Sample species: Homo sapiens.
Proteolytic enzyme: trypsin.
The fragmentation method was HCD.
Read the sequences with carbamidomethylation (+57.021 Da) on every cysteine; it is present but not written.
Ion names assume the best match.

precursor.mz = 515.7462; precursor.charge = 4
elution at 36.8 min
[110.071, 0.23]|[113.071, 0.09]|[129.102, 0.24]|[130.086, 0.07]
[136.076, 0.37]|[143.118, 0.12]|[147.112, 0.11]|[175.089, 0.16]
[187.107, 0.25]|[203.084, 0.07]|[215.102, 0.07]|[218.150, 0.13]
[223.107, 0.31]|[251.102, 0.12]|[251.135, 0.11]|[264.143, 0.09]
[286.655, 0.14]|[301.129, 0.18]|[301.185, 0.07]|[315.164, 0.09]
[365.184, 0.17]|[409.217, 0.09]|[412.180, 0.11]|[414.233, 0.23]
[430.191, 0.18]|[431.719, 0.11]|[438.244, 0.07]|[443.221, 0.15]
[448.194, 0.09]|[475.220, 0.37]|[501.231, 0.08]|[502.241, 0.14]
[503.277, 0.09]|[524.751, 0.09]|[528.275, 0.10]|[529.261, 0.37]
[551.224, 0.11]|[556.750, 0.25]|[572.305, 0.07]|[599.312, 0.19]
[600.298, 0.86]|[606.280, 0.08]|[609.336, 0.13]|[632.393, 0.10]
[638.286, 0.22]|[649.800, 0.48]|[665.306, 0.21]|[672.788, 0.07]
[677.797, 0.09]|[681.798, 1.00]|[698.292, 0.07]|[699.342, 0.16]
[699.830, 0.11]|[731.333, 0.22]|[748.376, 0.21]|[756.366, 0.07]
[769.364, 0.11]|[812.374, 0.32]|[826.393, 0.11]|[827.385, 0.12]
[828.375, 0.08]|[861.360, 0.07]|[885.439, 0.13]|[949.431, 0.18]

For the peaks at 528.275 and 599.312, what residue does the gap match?
It works out to 71.037, which fits alanine (A) (residue mass 71.037).

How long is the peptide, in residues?
17 residues long.

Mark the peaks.
y1 +K 147.112, y2 +A 218.150, y3 +M(ox) 365.184, y4 +H 502.241, y5 +Y 665.306, y6 +F 812.374, y7 +H 949.431, y7²⁺ 475.220, y8²⁺ +Y 556.750, y9²⁺ +Y 638.286, y10²⁺ +S 681.798, y11²⁺ +V 731.333, b5 528.275, b6 +A 599.312, y1-H2O 129.102, y1-NH3 130.086, y3-CH4SO 301.185, y4-CH4SO 438.244, y6-CH4SO 748.376, y7-CH4SO 885.439, y7-CH4SO²⁺ 443.221, y8-CH4SO²⁺ 524.751, y9-CH4SO²⁺ 606.280, y10-CH4SO²⁺ 649.800, y10-H2O²⁺ 672.788, b4-NH3 412.180, internal AKD 315.164, internal AKDV 414.233, internal YHF 448.194, internal SYYH 551.224, imm H 110.071, imm Y 136.076

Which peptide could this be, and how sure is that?
NAKDVAVSYYHFYHM(ox)AK
Confidence: 0.99

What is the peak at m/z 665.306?
The peak at m/z 665.306 comes from y5, that is, the last 5 residues (YHMAK), charge 1+.

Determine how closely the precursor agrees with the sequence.
The calculated m/z equals 515.7478; accordingly, the error equals -3.1 ppm.